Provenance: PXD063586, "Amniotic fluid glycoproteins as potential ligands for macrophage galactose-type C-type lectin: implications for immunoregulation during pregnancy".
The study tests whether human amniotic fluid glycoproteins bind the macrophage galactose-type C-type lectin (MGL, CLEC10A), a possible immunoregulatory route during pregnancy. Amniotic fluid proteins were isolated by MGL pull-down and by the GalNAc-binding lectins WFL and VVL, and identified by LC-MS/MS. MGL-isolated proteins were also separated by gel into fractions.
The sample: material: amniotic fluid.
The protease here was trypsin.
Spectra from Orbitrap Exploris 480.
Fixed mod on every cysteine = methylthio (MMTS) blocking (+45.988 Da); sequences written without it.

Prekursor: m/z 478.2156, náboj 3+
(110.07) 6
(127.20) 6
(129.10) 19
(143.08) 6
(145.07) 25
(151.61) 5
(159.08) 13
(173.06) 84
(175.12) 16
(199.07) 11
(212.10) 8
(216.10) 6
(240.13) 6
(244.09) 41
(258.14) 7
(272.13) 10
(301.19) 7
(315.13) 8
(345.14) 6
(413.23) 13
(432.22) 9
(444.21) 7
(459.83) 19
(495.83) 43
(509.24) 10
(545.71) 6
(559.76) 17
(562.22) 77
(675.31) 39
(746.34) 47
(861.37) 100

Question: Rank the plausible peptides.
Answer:
1. DGAATGVDAICTHR [secure, 99%]

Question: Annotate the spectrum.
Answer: 175.12 y1+ | 413.23 y3+ | 562.22 y4+ | 675.31 y5+ | 746.34 y6+ | 861.37 y7+ | 509.24 y9++ | 559.76 y10++ | 173.06 b2+ | 244.09 b3+ | 315.13 b4+ | 216.10 a3+ | 143.08 int AA | 159.08 int TG | 258.14 int TGV | 272.13 int GVD | 110.07 H immonium

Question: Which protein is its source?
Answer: Mucin-16 (MUC16, Q8WXI7), residues 12292 to 12305.

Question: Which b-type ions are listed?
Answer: b2, b3 and b4.

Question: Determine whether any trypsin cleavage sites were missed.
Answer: No site was missed.

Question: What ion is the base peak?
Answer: m/z 861.37 is identified as y7+, representing the last 7 residues (DAICTHR), charge 1+.